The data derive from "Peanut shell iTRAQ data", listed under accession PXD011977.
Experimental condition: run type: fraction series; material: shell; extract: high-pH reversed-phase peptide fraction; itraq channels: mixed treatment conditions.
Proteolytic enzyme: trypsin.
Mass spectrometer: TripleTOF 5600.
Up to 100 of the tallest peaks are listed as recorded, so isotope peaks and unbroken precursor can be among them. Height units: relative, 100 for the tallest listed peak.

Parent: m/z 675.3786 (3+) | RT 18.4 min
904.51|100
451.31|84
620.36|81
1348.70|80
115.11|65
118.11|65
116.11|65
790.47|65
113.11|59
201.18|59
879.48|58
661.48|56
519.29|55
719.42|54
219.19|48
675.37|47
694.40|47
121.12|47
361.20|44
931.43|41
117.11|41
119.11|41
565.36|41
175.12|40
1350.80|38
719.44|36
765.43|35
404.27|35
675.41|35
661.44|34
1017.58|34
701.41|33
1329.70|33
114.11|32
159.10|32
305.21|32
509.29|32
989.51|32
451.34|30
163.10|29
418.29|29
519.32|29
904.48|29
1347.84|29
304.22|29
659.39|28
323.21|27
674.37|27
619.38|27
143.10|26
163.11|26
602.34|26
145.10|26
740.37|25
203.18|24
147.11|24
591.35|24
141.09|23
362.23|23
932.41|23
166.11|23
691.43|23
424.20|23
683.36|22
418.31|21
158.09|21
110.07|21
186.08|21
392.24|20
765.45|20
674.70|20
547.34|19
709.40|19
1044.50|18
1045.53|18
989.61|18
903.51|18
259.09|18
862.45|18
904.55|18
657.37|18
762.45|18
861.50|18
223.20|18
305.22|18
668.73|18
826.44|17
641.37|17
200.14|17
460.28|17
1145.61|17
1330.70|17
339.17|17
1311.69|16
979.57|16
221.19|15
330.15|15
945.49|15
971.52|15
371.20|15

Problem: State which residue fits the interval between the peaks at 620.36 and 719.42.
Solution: The match is valine (V): gap 99.06, residue mass 99.07.

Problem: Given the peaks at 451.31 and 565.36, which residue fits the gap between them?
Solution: A difference of 114.05 is observed; it matches asparagine (N), residue mass 114.04.

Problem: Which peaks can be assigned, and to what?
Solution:
  451.31 y1 +K(itraq8)
  565.36 y2 +N
  694.40 y3 +E
  765.45 y4 +A
  879.48 y5 +N
  404.27 b1 +(itraq8)-V
  519.32 b2 +D
  620.36 b3 +T
  719.42 b4 +V
  790.47 b5 +A
  904.51 b6 +N
  1017.58 b7 +L
  862.45 y5-NH3
  602.34 b3-H2O
  701.41 b4-H2O
  675.37 precursor^3
  113.11 reporter
  114.11 reporter
  115.11 reporter
  116.11 reporter
  117.11 reporter
  118.11 reporter
  119.11 reporter
  121.12 reporter

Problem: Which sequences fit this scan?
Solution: (itraq8)-VDTVANLQNAENK(itraq8) (99%)

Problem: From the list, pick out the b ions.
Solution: b1, b2, b3, b4, b5, b6 and b7.

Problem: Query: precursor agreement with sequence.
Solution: Theoretical m/z 675.3793; mass error -1.0 ppm.